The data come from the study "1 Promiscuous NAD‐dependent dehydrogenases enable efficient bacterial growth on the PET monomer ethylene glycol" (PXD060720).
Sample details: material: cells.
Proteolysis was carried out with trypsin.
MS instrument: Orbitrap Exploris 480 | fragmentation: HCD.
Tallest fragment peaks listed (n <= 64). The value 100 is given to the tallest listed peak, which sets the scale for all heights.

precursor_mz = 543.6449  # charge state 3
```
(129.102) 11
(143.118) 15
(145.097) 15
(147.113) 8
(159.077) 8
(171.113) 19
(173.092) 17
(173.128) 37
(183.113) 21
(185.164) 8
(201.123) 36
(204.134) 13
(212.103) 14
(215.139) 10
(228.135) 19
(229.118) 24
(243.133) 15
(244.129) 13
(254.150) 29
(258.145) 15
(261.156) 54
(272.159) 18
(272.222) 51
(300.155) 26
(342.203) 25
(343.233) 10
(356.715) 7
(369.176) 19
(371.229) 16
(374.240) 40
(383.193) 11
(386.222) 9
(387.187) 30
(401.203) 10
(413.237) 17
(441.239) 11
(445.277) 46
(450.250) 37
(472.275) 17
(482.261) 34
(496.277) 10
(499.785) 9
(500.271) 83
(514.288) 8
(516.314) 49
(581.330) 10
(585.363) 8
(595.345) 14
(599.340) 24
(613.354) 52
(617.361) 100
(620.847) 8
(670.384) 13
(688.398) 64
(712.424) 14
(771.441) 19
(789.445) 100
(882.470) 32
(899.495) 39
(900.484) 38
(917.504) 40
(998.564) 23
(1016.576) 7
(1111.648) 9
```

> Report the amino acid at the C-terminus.
Lysine, symbol K.

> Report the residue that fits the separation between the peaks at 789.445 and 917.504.
The step is 128.059; glutamine (Q) has residue mass 128.059 and matches it.

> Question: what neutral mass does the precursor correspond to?
It comes to 1627.913 Da, via (m/z − 1.00728) × 3.

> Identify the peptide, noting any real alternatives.
ISAVELVQTATAALGGK (confidence 99%)

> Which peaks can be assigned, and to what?
129.10 → y1-H2O
143.12 → AV-CO internal
145.10 → TA-CO internal
147.11 → y1
159.08 → SA internal
171.11 → AV internal
173.09 → TA internal
173.13 → a2
183.11 → b2-H2O
201.12 → b2
204.13 → y2
215.14 → EL-CO internal
228.14 → VQ internal
229.12 → VE internal
243.13 → EL internal
244.13 → y3-NH3
254.15 → b3-H2O
258.15 → SAV internal
261.16 → y3
272.16 → b3
300.16 → AVE internal
342.20 → VEL internal
343.23 → a4
371.23 → b4
374.24 → y4
386.22 → y9-H2O^2+
387.19 → SAVE internal
413.24 → AVEL internal
445.28 → y5
450.25 → y10-H2O^2+
472.28 → a5
482.26 → b5-H2O
499.79 → y11-H2O^2+
500.27 → b5
516.31 → y6
585.36 → a6
595.35 → b6-H2O
613.35 → b6
617.36 → y7
620.85 → y13-H2O^2+
670.38 → y8-H2O
688.40 → y8
712.42 → b7
771.44 → y9-H2O
789.45 → y9
899.50 → y10-H2O
900.48 → y10-NH3
917.50 → y10
998.56 → y11-H2O
1016.58 → y11
1111.65 → y12-H2O

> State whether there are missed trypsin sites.
It has none.

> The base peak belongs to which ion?
The ion y9 gives the peak at m/z 789.445; it corresponds to the last 9 residues (TATAALGGK), charge 1+.

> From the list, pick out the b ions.
b2, b3, b4, b5, b6 and b7.